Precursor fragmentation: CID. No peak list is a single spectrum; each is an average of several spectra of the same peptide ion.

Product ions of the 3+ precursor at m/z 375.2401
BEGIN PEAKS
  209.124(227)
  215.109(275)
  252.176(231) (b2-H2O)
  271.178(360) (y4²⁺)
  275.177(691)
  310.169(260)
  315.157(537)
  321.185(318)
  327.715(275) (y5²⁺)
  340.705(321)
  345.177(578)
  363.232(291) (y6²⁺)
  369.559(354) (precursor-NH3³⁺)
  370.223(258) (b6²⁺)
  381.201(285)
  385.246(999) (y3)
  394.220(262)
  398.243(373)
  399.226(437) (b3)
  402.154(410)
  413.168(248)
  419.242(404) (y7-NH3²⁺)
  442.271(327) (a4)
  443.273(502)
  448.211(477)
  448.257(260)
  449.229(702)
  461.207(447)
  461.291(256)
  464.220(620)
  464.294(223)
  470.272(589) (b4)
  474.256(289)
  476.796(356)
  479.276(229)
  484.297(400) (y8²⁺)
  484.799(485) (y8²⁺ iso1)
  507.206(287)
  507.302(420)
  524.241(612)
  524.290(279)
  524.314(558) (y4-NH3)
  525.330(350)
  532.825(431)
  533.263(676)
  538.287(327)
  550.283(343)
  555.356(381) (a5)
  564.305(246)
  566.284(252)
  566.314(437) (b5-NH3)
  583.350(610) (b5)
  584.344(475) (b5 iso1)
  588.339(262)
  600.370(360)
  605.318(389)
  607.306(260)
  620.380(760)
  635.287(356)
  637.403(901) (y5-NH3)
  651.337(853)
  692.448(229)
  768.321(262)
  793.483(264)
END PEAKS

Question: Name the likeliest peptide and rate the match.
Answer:
#1 RLEALRPIR - 0.99

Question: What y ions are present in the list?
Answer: y3, y4, y5, y6 and y8.

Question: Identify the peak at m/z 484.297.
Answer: What appears at m/z 484.297 is y8²⁺, namely the last 8 residues (LEALRPIR), charge 2+.

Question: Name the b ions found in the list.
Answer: b3, b4, b5 and b6.